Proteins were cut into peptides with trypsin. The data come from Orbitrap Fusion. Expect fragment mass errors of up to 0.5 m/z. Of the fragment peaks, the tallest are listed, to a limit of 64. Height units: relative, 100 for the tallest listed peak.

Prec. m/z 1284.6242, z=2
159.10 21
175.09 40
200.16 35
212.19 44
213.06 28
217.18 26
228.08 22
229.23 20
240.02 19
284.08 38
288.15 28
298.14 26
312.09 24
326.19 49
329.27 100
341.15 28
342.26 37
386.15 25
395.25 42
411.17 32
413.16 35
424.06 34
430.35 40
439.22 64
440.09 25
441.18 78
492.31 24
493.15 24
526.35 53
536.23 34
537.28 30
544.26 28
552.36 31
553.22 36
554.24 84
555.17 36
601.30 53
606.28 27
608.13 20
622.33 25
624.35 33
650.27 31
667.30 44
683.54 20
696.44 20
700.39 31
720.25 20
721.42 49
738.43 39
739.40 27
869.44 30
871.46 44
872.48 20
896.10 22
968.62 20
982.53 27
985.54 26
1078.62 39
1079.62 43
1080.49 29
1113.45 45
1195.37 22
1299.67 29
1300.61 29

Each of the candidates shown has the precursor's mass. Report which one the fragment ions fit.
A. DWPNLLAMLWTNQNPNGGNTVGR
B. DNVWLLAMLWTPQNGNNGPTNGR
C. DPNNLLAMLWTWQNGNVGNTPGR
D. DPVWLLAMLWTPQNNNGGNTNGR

Final answer: C, DPNNLLAMLWTWQNGNVGNTPGR. b and y ions matched: 5 for A, 4 for B, 18 for C and 3 for D.

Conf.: very strong, 99%
Ions assigned: 175.09 y1; 329.27 y3; 430.35 y4; 544.26 y5; 601.30 y6; 700.39 y7; 871.46 y9; 985.54 y10; 1113.45 y11; 1299.67 y12; 213.06 b2; 441.18 b4; 554.24 b5; 667.30 b6; 738.43 b7; 869.44 b8; 982.53 b9; 312.09 y3-NH3; 536.23 b5-H2O; 720.25 b7-H2O; 721.42 b7-NH3; 650.27 b6-NH3 or y12^2+; 159.10 immonium W; 555.17 b5 isotope; 872.48 y9 isotope; 1300.61 y12 isotope